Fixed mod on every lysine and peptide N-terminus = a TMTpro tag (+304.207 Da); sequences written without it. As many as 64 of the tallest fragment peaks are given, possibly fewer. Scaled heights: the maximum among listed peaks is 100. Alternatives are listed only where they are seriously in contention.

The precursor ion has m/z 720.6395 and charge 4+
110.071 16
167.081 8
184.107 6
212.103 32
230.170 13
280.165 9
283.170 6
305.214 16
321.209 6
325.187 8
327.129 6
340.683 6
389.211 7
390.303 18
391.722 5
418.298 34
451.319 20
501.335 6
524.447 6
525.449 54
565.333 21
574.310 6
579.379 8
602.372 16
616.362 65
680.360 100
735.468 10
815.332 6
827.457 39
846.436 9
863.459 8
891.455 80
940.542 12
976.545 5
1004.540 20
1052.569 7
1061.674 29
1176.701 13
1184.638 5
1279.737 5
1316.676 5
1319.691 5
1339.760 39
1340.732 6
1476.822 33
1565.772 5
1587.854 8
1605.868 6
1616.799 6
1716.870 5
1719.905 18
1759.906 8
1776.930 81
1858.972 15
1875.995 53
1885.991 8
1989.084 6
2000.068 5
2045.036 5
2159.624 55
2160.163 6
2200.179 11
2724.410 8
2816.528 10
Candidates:
* IM(+15.99)DPNIVGNEHYDVARGVQK, probability 99%
PTMs: oxidation on M2 | Formula: C113[13C]14H205N31[15N]4O38S | Calculated monoisotopic mass: 2878.5257 Da | Precursor mass error: +1.1 ppm | Intensity explained: 74% | Bond coverage: 15 of 19 | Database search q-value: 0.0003 | Protein's organism: Mus musculus | Observed mass: 2878.529 Da | Residues the ladder does not order: P4-N5, V14-R16, G17-V18
Explained peaks:
Imm-H	110.071
internal PN-CO	184.107
internal PN	212.103
whole tag	305.214
internal PNI	325.187
internal DPN	327.129
a1	390.303
b1	418.298
y1	451.319
b2-CH4SO	501.335
b2	565.333
y2	579.379
b3-CH4SO	616.362
b3	680.360
y4	735.468
b5-CH4SO	827.457
a5	863.459
b5	891.455
b6-CH4SO	940.542
a6	976.545
b6	1004.540
y7	1061.674
y8	1176.701
y9	1339.760
y10	1476.822
y11-H2O	1587.854
y11	1605.868
y12	1719.905
y13-NH3	1759.906
y13	1776.930
y14-NH3	1858.972
y14	1875.995
y15	1989.084
y17	2200.179

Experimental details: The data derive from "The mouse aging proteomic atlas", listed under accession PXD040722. Sample source (organism): Mus musculus. Sample details: strain: C57BL/6J; genotype: wild type; mixed in run: ages 6, 15, 24 and 30 months. The enzyme used for digestion was trypsin. Acquired on Orbitrap Fusion Lumos.